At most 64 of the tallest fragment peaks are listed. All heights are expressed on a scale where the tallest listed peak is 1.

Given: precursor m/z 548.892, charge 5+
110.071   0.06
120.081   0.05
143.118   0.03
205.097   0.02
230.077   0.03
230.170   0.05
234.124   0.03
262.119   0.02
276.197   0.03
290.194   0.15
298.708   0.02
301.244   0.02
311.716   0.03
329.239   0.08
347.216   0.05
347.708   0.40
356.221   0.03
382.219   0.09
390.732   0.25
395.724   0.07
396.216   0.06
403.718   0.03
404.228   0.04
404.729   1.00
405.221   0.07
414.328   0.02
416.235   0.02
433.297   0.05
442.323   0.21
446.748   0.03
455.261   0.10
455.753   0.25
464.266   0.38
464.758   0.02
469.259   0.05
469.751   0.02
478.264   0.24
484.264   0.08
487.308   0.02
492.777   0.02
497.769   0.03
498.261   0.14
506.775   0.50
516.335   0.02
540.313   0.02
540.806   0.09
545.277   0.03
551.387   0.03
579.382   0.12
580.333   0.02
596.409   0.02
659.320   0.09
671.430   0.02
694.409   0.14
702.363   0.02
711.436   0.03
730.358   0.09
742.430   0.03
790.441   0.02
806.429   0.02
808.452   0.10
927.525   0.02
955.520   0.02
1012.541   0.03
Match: [+229.1629]-N[+0.9840]AENAIEALK[+229.1629]EYEPEM[+15.9949]GK[+229.1629]
Est. probability: 0.70
Not ruled out: another sequence or form, 0.30
Ions assigned: b_5 730.358, b_4 659.320, intact tag 230.170, y_2 433.297, b_3 545.277, y_5²⁺ 403.718, y_5-CH4SO 742.430, y_3-CH4SO 516.335, b_2 416.235, y_5 806.429, y_3 580.333, a_5 702.363

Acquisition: The sample was prepared from Mus musculus. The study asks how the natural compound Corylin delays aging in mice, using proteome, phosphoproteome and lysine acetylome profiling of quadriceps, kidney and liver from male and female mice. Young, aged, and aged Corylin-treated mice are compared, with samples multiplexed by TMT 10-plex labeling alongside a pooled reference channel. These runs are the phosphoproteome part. Sample conditions: strain: C57BL/6J; material: quadriceps muscle; extract: TiO2 phosphopeptide enrichment (acetyl-lysine flow-through); sex: male; mixed groups: young, aged, aged + Corylin, pooled reference. Protein digestion was performed with trypsin. Measured on Orbitrap Fusion Lumos.